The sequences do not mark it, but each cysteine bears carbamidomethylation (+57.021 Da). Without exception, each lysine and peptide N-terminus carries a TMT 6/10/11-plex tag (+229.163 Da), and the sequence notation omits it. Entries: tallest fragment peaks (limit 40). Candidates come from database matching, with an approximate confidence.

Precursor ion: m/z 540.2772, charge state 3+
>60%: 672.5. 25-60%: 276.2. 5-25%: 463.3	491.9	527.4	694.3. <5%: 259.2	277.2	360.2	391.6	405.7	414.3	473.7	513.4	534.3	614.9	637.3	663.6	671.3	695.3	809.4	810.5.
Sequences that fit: {"ALVCHDGVFDTR": "99%"}
PTMs: only the fixed ones; Theoretical neutral mass: 1617.8136 Da; Precursor mass error: -2.4 ppm; Bonds covered: 8 of 11; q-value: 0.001; Protein: Dipeptidyl-peptidase 4 (PAPYR_119, A0ABQ8UZB7); Precursor neutral mass: 1617.810 Da
Identified fragments: {"y2": 276.2, "b2": 414.3, "b6^2": 463.3, "y8^2": 473.7, "b7^2": 491.9, "b3": 513.4, "prec-H2O^3": 534.3, "b9^2": 614.9, "b10-H2O^2": 663.6, "b10^2": 672.5, "y6": 694.3, "y6 13C": 695.3, "y7": 809.4}

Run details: Organism of origin: Paratrimastix pyriformis. Experimental condition: material: cells; tmt channels: differential centrifugation subcellular fractions (LOPIT). Cleavage enzyme: trypsin. Acquired on Orbitrap Fusion with CID. Low-resolution MS/MS; allow 0.5 m/z on fragment masses.